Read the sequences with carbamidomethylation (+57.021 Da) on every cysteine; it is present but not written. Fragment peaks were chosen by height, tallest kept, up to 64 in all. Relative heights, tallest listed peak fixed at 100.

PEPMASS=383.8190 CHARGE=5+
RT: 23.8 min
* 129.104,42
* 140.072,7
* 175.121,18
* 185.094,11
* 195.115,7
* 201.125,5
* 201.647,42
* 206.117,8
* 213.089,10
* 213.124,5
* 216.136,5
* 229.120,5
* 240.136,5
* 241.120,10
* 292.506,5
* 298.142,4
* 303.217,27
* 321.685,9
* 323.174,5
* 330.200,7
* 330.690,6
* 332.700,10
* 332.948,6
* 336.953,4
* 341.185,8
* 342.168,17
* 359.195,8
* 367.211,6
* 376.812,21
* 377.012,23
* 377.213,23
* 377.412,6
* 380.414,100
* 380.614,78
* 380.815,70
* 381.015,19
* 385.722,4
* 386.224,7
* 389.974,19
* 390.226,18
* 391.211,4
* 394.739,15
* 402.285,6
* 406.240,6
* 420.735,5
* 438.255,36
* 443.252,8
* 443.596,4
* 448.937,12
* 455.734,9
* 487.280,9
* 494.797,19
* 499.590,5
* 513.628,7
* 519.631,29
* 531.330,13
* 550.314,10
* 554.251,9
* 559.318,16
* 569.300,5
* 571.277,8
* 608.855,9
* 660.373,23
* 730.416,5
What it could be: {"KETPDKVELSKEEVKR": "very high"}
Elemental formula: C82H143N23O29
Theoretical neutral mass: 1914.0422 Da
Measured neutral mass: 1914.059 Da
Fragment annotation: precursor-17^5+ (380.414) | precursor-17^5+ M+1 (380.614) | precursor-17^5+ M+2 (380.815) | y3^2+ (201.647) | y7^2+ (438.255) | y13^3+ (519.631) | y2 (303.217) | y5 (660.373) | precursor-17^5+ M+3 (381.015) | y8^2+ (494.797) | y1 (175.121) | b3-17 (342.168) | y9^2+ (559.318) | y6^2+ (394.739) | y4 (531.330) | y11^3+ (448.937) | int(PD-28) (185.094) | y9-18^2+ (550.314) | int(PD) (213.089) | b2-17 (241.120) | y5-18^2+ (321.685) | b5-17 (554.251) | b8-17^2+ (455.734) | y10^2+ (608.855) | y12^3+ (487.280) | b3-18 (341.185) | b3 (359.195) | b5 (571.277) | y8^3+ (330.200) | y6-17^2+ (386.224) | y10^3+ (406.240) | y3 (402.285) | y5^2+ (330.690) | int(LS) (201.125) | int(SK) (216.136) | int(VE) (229.120) | y12^2+ (730.416) | b2-18 (240.136) | y7^3+ (292.506) | int(PDKVE) (569.300) | b7-17^2+ (391.211)

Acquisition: Biological source: Homo sapiens. The fragments were produced by HCD.